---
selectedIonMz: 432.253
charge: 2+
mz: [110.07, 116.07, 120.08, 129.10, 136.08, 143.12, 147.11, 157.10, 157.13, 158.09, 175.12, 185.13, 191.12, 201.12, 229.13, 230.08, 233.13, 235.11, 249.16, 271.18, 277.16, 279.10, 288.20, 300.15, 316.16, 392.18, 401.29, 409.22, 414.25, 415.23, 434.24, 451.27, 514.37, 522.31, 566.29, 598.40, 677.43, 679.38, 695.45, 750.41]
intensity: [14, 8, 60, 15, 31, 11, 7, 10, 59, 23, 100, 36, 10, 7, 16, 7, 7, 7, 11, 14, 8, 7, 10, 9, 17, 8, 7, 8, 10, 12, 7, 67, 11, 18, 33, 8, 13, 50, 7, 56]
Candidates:
1. IALDYLR	secure
PTMs: none; Formula: C40H66N10O11; Calculated monoisotopic mass: 862.4913 Da; Share of listed intensity explained: 64%; Bonds covered: 6 of 6; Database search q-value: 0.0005; Protein: Peptidase S54 rhomboid domain-containing protein (NCU03080, Q7SDT0); Neutral mass: 862.491 Da; Stretches of unproven order: none
Peak identities:
- 136.08: Y immonium
- 157.13: a2
- 158.09: y1-NH3
- 175.12: y1
- 185.13: b2
- 249.16: int YL-CO
- 271.18: y2-NH3
- 277.16: int YL
- 279.10: int DY
- 288.20: y2
- 300.15: int ALD
- 392.18: int LDY
- 434.24: y3-NH3
- 451.27: y3
- 566.29: y4
- 679.38: y5
- 750.41: y6

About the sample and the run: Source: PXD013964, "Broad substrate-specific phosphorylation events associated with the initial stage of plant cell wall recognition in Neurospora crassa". The sample originates from Neurospora crassa. Recorded for this sample: strain: FGSC 2489; genotype: wild type; medium: Vogel's salts, pre-grown on 2% sucrose; treatment: D-xylose; dose: 2 mM; time: 2 minute. The proteins underwent trypsin digestion. MS/MS acquired on Q Exactive.